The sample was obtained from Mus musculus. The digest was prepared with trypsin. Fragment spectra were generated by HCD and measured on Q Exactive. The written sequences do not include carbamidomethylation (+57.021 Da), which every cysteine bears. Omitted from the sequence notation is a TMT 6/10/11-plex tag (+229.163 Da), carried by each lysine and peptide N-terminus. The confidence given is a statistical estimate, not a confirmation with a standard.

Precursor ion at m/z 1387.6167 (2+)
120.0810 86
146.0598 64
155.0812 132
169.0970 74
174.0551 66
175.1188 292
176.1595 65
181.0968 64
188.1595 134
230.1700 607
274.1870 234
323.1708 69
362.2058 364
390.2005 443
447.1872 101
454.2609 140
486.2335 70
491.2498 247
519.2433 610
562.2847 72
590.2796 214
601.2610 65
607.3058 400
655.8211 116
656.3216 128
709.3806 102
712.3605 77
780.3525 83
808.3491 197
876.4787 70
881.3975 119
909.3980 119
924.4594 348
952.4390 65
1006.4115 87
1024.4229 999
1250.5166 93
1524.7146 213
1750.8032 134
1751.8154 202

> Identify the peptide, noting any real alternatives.
CEAW(+31.99)TDPEPGPAYDLTFCEVR, fairly confident

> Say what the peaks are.
* 175.1188 = y1+
* 274.1870 = y2+
* 924.4594 = y7+
* 1524.7146 = y13+
* 1750.8032 = y15+
* 390.2005 = b1+
* 519.2433 = b2+
* 590.2796 = b3+
* 808.3491 = b4+
* 909.3980 = b5+
* 1024.4229 = b6+
* 1250.5166 = b8+
* 1006.4115 = b6-H2O+
* 362.2058 = a1+
* 491.2498 = a2+
* 562.2847 = a3+
* 780.3525 = a4+
* 881.3975 = a5+
* 155.0812 = PG internal
* 169.0970 = PA internal
* 323.1708 = PGPA internal
* 447.1872 = PAYD internal
* 486.2335 = PGPAY internal
* 601.2610 = PGPAYD internal
* 120.0810 = F immonium
* 230.1700 = cleaved tag
* 1751.8154 = y15+ M+1